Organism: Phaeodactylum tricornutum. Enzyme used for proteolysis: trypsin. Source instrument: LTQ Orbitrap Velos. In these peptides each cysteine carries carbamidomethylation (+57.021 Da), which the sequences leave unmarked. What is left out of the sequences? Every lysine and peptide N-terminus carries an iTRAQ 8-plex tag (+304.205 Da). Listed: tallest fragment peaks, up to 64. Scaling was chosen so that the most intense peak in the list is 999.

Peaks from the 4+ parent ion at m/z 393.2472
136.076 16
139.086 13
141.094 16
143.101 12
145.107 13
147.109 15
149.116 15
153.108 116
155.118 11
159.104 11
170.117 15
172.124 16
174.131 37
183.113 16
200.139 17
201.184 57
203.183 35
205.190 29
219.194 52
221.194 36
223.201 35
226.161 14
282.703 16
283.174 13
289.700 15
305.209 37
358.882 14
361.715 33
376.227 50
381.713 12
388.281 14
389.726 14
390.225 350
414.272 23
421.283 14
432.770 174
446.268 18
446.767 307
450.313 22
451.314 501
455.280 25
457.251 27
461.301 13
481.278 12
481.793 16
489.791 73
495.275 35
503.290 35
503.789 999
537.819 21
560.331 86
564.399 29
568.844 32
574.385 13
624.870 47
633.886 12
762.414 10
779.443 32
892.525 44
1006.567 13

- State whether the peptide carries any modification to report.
  No, nothing to report.

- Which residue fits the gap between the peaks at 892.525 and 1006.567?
  A gap of 114.042 fits asparagine (N), residue mass 114.043.

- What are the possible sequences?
  RFNGLNIK, probability 99%

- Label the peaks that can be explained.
  * 226.161 = y1²⁺
* 282.703 = y2²⁺
* 305.209 = tag ion
* 361.715 = b3²⁺
* 381.713 = b4-NH3²⁺
* 390.225 = b4²⁺
* 446.767 = b5²⁺
* 451.314 = y1
* 481.793 = y6²⁺
* 495.275 = b6-NH3²⁺
* 503.789 = b6²⁺
* 560.331 = b7²⁺
* 564.399 = y2
* 762.414 = b4-NH3
* 779.443 = b4
* 892.525 = b5
* 1006.567 = b6

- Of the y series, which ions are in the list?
  y1, y2 and y6.

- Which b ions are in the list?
  b3, b4, b5, b6 and b7.

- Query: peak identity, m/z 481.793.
  That's y6²⁺ at m/z 481.793, in other words the last 6 residues (NGLNIK), charge 2+.